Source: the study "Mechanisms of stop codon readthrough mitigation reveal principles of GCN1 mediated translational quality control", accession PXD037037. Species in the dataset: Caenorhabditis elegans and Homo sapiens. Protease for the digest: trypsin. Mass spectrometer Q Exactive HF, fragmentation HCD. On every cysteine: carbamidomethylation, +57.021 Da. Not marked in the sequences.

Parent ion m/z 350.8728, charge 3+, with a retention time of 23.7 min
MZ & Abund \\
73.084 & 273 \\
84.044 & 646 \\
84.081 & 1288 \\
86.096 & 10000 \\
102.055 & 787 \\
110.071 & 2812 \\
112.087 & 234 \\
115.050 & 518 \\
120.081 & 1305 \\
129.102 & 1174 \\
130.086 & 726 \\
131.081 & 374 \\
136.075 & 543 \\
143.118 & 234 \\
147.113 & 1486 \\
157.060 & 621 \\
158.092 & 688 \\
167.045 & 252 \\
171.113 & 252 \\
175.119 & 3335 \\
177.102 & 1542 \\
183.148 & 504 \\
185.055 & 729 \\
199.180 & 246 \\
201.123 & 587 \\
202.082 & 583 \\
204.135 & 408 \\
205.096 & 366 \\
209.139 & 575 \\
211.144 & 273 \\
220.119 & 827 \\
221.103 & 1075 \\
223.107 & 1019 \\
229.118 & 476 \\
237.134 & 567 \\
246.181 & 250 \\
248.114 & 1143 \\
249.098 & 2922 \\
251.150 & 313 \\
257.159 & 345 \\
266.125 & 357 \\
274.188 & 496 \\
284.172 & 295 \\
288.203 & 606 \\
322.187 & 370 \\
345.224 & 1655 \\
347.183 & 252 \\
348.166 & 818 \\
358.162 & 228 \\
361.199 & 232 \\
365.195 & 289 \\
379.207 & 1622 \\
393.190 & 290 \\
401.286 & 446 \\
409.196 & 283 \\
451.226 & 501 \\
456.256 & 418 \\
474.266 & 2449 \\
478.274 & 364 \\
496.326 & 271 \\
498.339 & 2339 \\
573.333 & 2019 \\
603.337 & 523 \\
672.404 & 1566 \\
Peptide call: IQHVVEAVR
Match probability: 99%
Modifications: none
Chemical formula: C46H79N15O13
Theoretical neutral mass: 1049.5982 Da
Backbone bonds with an ion: 6 of 8
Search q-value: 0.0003
Protein: Golgin subfamily B member 1 (GOLGB1, Q14789)
Residues: 1632-1640
Species: Homo sapiens
Fragment ions:
imm E-H2O: 84.044
imm L/I: 86.096
imm E: 102.055
imm H: 110.071
imm R-NH3: 112.087
internal AV-CO: 143.118
y1-NH3: 158.092
internal AV: 171.113
y1: 175.119
internal VE-CO: 201.123
internal HV-CO: 209.139
internal VE: 229.118
internal HV: 237.134
y2-NH3: 257.159
internal QH: 266.125
y2: 274.188
y3: 345.224
b3-H2O: 361.199
internal QHV: 365.195
b3: 379.207
y4-H2O: 456.256
y4: 474.266
b4: 478.274
y5: 573.333
y6: 672.404